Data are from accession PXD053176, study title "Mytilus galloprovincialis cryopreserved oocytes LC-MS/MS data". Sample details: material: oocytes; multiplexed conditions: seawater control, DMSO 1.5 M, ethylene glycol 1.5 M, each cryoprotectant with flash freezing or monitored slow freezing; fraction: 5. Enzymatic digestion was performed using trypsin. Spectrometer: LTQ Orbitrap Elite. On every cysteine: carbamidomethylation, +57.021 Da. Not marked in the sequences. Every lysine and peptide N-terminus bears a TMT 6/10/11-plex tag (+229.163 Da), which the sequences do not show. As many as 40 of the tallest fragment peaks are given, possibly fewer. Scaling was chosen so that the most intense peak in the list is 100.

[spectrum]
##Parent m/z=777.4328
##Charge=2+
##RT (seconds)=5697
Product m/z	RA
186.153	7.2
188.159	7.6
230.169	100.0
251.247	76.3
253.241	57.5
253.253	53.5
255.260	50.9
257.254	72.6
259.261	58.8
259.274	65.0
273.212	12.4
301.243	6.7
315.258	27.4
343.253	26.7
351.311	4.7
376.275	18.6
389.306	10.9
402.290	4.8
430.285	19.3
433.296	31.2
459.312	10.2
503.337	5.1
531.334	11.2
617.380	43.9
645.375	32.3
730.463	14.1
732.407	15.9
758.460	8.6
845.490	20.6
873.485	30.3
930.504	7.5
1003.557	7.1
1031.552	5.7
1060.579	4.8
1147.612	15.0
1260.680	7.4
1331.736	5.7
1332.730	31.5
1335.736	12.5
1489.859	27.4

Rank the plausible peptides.
LSTNIDGTM[+15.9949]K (0.99)

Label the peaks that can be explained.
y1 +K: 376.275
b1 +L: 343.253
b2 +S: 430.285
b3 +T: 531.334
b4 +N: 645.375
b5 +I: 758.460
b6 +D: 873.485
b7 +G: 930.504
b8 +T: 1031.552
y2-CH4SO: 459.312
y5-CH4SO: 732.407
y8-CH4SO: 1060.579
y9-CH4SO: 1147.612
a1: 315.258
a2: 402.290
a3: 503.337
a4: 617.380
a5: 730.463
a6: 845.490
a8: 1003.557
whole tag: 230.169

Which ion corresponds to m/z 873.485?
m/z 873.485, ion b6, the first 6 residues (LSTNID), charge 1+.

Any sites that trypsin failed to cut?
No.

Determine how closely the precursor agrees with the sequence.
Calculated m/z: 777.4341; error: -1.7 ppm.

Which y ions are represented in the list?
y1.